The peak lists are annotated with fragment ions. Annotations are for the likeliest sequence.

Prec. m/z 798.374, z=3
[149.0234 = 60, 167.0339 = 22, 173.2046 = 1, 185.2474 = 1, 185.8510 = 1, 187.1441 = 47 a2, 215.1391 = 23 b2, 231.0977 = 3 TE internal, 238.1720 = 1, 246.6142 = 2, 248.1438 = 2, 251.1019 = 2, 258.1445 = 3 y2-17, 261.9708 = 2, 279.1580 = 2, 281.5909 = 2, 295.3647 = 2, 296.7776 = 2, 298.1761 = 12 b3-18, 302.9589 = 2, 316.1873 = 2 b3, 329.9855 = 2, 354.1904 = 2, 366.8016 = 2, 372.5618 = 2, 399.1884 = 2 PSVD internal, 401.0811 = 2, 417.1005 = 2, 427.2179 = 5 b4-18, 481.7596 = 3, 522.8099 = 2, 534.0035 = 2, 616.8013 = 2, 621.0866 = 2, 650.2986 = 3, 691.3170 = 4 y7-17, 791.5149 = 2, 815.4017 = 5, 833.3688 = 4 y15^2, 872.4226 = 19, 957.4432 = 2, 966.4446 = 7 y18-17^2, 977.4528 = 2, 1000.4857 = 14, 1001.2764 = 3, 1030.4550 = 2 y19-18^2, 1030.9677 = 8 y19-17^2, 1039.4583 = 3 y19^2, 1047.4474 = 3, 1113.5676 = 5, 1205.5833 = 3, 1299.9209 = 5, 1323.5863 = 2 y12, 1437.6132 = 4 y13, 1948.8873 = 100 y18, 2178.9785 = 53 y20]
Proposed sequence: TLTEPSVDLNHSEDFTSSSAQK
Certainty: highly likely
Other candidates: none found
Chemical formula: C100H157N27O41 | Monoisotopic mass: 2392.1030 Da | Bonds covered: 6 of 21 | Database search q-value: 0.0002 | Organism: Mus musculus | Measured neutral mass: 2392.100 Da

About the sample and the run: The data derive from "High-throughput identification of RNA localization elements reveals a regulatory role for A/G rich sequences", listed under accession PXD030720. The sample derives from Mus musculus. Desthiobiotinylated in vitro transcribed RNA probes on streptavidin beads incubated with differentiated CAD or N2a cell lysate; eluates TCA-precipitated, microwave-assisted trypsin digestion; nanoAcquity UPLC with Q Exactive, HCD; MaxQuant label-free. Conditions of this sample: material: RNA pull-down eluate from differentiated neuronal cell lysate; extract: desthiobiotinylated RNA affinity purification. Proteins were subjected to digestion with trypsin. Measurements were performed with Q Exactive HF as the instrument. Multiply charged fragments may be listed at their singly charged m/z, since the data were charge-deconvoluted.